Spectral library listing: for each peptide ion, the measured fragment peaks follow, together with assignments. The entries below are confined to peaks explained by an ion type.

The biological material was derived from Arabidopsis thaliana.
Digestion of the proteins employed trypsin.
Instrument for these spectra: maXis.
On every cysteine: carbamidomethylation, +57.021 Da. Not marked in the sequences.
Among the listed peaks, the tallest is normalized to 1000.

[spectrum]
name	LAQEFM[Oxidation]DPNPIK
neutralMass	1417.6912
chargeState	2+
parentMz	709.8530
     peak_mz    Intensity          Ion
======================================
     313.188          111           b3
     329.145           73 AQE internal
     357.250          327           y3
     410.138           89 FM[Oxidation]D internal
     442.229           89           b4
     471.292           51           y4
     489.241           76         y8^2
     568.345         1000           y5
     608.785          175    y10-H2O^2
     617.792           44        y10^2
     683.371          205           y6
     766.407           83     y7-CH4SO
     830.407          255           y7
     851.361           53           b7
     913.480          148     y8-CH4SO
     977.475          473           y8
    1042.519          194     y9-CH4SO
    1106.517          495           y9
    1216.563          120      y10-H2O
    1234.570           88          y10
    1305.611           88          y11
Match confidence: 0.99